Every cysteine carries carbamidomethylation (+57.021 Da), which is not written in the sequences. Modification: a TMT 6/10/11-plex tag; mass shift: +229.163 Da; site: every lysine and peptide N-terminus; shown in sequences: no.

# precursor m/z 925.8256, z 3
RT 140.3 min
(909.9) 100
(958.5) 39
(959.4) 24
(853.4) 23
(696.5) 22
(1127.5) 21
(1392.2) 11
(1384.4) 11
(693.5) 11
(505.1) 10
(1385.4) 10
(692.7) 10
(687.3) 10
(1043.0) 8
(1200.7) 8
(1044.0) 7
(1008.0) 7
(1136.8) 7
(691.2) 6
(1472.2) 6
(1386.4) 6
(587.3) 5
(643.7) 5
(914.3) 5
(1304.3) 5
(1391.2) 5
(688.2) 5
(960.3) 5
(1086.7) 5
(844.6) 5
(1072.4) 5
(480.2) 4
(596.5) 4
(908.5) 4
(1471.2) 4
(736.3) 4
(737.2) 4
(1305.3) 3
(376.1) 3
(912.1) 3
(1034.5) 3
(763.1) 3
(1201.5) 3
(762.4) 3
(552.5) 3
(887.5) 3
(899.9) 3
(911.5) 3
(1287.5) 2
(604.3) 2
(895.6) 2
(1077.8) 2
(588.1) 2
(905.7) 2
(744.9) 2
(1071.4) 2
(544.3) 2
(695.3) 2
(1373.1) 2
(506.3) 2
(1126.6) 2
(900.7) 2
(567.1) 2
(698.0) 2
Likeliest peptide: AEHICTYSLSPSELPVASVEK 99%
Elemental formula: C117[13C]8H201N27[15N]2O39S
Calculated mass: 2774.4566 Da
Error: -0.6 ppm
Explained intensity: 62%
Backbone bonds with an ion: 10 of 20
Protein match: Reticulon-3 (Rtn3, Q9ES97)
Organism: Mus musculus
Annotation:
(909.9) 100 <b14²⁺>
(958.5) 39 <y7>
(959.4) 24 <y7 M+1>
(853.4) 23 <b13²⁺>
(696.5) 22 <b10²⁺>
(1127.5) 21 <b19-H2O²⁺ or b19-NH3²⁺>
(1392.2) 11 <?>
(1384.4) 11 <y11>
(693.5) 11 <?>
(505.1) 10 <y2>
(1385.4) 10 <y11 M+1>
(692.7) 10 <y11²⁺>
(687.3) 10 <b10-H2O²⁺>
(1043.0) 8 <b17²⁺>
(1200.7) 8 <?>
(1044.0) 7 <?>
(1008.0) 7 <?>
(1136.8) 7 <?>
(691.2) 6 <y4>
(1472.2) 6 <?>
(1386.4) 6 <?>
(587.3) 5 <?>
(643.7) 5 <?>
(914.3) 5 <?>
(1304.3) 5 <?>
(1391.2) 5 <?>
(688.2) 5 <?>
(960.3) 5 <?>
(1086.7) 5 <?>
(844.6) 5 <?>
(1072.4) 5 <?>
(480.2) 4 <?>
(596.5) 4 <?>
(908.5) 4 <?>
(1471.2) 4 <?>
(736.3) 4 <?>
(737.2) 4 <?>
(1305.3) 3 <?>
(376.1) 3 <y1>
(912.1) 3 <?>
(1034.5) 3 <?>
(763.1) 3 <?>
(1201.5) 3 <?>
(762.4) 3 <y5>
(552.5) 3 <?>
(887.5) 3 <?>
(899.9) 3 <?>
(911.5) 3 <?>
(1287.5) 2 <?>
(604.3) 2 <y3>
(895.6) 2 <?>
(1077.8) 2 <?>
(588.1) 2 <?>
(905.7) 2 <?>
(744.9) 2 <b11²⁺>
(1071.4) 2 <y8>
(544.3) 2 <?>
(695.3) 2 <?>
(1373.1) 2 <?>
(506.3) 2 <y2 M+1>
(1126.6) 2 <?>
(900.7) 2 <?>
(567.1) 2 <b3>
(698.0) 2 <?>

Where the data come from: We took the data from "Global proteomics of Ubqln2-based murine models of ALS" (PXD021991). Species listed for the study: Homo sapiens and Mus musculus. Sample conditions: material: hippocampus; tmt channels: Ubqln2 knockout and wild type littermates mixed; method: TMT10-plex SPS-MS3, Orbitrap Fusion; fraction: 6. Proteolytic enzyme: trypsin. Peptides were fragmented with CID. Low-resolution MS/MS; allow 0.5 m/z on fragment masses.